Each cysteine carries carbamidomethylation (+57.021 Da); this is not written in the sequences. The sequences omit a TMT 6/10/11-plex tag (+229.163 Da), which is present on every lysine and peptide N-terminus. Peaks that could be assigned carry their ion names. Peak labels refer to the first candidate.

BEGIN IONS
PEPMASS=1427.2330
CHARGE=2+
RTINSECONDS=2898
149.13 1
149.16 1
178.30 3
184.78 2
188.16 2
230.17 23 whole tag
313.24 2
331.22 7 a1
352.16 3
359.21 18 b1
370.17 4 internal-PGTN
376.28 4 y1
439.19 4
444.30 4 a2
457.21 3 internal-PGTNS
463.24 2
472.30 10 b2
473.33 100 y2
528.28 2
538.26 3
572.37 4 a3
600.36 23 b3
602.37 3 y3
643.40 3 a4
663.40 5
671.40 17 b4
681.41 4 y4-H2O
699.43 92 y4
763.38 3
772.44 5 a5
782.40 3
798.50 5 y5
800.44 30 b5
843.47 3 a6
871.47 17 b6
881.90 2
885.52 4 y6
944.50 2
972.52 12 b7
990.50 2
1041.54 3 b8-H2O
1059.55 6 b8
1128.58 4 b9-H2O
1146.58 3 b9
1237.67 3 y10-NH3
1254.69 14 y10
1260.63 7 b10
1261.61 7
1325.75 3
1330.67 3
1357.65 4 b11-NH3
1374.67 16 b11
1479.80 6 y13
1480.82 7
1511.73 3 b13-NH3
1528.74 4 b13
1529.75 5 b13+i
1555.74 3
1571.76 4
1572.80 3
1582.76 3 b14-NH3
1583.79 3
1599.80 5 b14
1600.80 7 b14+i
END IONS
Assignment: ELQAEATSSNNPGAPGTNSVPEPK, 99%
Chemical formula: C115[13C]8H199N31[15N]2O44
Calculated mass: 2852.4558 Da
Mass error: -1.5 ppm
Matched intensity: 87%
Cleavages seen: 19 of 23
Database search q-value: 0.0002
Organism: Mus musculus
Observed mass: 2852.451 Da
Order taken from the database: P12-G13, P15-N18

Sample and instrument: Organisms in this study: Homo sapiens and Mus musculus. Sample details: method: TMT isobaric labelling, high pH reversed-phase fractionation, nanoLC-MS/MS DDA; fraction: fraction 7. Enzyme: trypsin. Spectra were acquired by HCD fragmentation.